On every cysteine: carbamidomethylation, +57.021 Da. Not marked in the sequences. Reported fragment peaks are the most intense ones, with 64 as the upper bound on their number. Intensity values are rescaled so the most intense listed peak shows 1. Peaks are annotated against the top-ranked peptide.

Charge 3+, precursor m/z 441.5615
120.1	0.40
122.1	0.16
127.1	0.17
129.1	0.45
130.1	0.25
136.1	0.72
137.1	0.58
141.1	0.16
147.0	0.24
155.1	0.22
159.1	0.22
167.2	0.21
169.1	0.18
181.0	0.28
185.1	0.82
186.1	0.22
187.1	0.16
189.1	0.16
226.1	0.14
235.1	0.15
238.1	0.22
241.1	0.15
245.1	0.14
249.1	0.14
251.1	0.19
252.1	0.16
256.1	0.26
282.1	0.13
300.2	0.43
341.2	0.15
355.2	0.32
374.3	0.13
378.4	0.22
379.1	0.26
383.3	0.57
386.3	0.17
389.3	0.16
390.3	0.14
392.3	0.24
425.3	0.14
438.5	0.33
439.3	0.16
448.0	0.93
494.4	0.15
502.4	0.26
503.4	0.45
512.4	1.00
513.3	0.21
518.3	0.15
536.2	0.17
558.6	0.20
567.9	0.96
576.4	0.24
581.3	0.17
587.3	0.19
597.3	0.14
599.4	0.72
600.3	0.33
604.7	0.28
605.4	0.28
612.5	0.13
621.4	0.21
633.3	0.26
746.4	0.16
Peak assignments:
185.1 → y1
256.1 → y2
355.2 → y3
502.4 → y4
599.4 → y5
383.3 → y6^2
448.0 → y7^2
512.4 → y8^2
576.4 → y9^2
633.3 → y11^2
167.2 → y1-H2O
238.1 → y2-H2O
282.1 → b4-H2O
300.2 → b4 or y5^2
120.1 → imm F
600.3 → y5 iso1
Sequence: GGGQEER(+10.01)PFVAR(+10.01)
Assignment confidence: firm, 99%
Other candidates: nothing close
Share of listed intensity explained: 39% | Bonds covered: 10 of 11 | Source protein: Ketosamine-3-kinase (FN3KRP, Q9HA64) | Location: 131-142 | Measured neutral mass: 1321.663 Da | Order taken from the database: none

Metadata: Species: Homo sapiens. Measurements were performed with Orbitrap Fusion as the instrument. Fragment tolerance: 0.5 m/z.